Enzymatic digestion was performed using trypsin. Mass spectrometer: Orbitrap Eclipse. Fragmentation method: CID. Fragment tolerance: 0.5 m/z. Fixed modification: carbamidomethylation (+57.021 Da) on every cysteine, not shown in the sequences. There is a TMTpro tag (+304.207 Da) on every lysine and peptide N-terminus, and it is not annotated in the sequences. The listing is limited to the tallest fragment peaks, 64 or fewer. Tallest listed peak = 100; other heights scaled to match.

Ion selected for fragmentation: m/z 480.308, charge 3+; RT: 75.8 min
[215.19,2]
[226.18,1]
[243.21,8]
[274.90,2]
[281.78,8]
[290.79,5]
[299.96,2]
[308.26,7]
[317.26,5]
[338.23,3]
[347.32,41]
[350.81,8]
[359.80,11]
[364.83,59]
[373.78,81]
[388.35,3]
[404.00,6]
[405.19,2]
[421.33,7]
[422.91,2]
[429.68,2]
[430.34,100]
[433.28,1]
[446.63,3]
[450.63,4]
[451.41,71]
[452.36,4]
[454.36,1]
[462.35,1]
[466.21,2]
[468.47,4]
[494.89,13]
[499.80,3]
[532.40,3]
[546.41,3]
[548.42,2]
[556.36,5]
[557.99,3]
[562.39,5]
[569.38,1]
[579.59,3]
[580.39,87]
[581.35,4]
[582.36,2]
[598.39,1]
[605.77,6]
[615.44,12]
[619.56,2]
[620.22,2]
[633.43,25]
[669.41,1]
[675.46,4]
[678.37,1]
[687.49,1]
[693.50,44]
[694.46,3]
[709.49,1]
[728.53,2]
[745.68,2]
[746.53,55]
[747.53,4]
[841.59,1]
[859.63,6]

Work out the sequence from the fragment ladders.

Neutral mass 1437.902 Da (precursor m/z 480.308, 3+).

y series, read from the C-terminus, beginning at water plus a proton (19.018):
y1 451.41: +432.39 = K(+304.21)
y2 580.39: +128.98 = E
y3 693.50: +113.11 = L/I
Subtracting the last y ion from MH+: 745.41 = a gap of unknown composition

b series, N-terminal residue first, counted from a proton (1.007):
b2 532.40: +531.39 = perhaps A + R, or L/I + N, or Q + V, after taking off the terminal +304.21 (order unknown)
b3 633.43: +101.03 = T
b4 746.53: +113.10 = L/I
b5 859.63: +113.10 = L/I
Difference between MH+ less water and the last b ion: 561.27 = perhaps E + K(+304.21) (order unknown)

So far the sequence reads (531.39 Da)TLLEK, with masses in place of the unread parts. I and L are not distinguished.

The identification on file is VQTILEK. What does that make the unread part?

(+304.21)-VQ weighs 531.334, for the gap of 531.39.
Its calculated mass is 1437.905 Da, and the precursor gives 1437.902.

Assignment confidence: very high, 99%
Labelled peaks: 451.41 y1; 580.39 y2; 290.79 y2^2; 693.50 y3; 347.32 y3^2; 404.00 y4^2; 532.40 b2; 633.43 b3; 746.53 b4; 373.78 b4^2; 859.63 b5; 430.34 b5^2; 494.89 b6^2; 562.39 y2-H2O; 675.46 y3-H2O; 615.44 b3-H2O; 364.83 b4-H2O^2; 421.33 b5-H2O^2; 452.36 y1 13C; 581.35 y2 13C; 694.46 y3 13C; 747.53 b4 13C